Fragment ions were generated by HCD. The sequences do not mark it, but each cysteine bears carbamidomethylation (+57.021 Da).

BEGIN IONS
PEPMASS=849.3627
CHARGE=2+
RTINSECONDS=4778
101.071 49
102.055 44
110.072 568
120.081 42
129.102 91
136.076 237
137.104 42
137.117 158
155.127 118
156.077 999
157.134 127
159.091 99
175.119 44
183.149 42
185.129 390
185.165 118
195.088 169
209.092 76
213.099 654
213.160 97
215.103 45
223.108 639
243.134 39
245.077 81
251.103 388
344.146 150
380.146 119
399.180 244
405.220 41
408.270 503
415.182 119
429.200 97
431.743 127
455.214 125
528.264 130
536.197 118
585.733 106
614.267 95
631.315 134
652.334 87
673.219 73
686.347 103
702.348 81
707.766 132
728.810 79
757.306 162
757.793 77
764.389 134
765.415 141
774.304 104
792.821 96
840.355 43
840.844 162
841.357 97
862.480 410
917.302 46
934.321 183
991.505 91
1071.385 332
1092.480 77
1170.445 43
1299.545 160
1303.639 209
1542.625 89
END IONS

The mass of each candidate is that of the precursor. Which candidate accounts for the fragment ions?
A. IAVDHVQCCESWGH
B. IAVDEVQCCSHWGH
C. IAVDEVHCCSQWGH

C, i.e. IAVDEVHCCSQWGH. How many b and y ions does each candidate match? 9 for A, 14 for B and 18 for C.

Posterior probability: 0.99
Peak annotations:
156.077  y1
213.099  y2
110.072  Imm-H
185.129  b2
1071.385  y8
399.180  y3
934.321  y7
195.088  y2-H2O
840.844  precursor-NH3^2
757.306  y12^2
1299.545  b11
344.146  internal VDE
764.389  b7
707.766  y11^2
528.264  b5
157.134  a2
415.182  internal AVDE
536.197  y8^2
585.733  y9^2
774.304  y6
159.091  Imm-W
792.821  y13^2
614.267  y5
1542.625  b13
245.077  internal DE
101.071  Imm-Q
917.302  y7-NH3
215.103  internal VD
102.055  Imm-E
1170.445  y9
840.355  precursor-H2O^2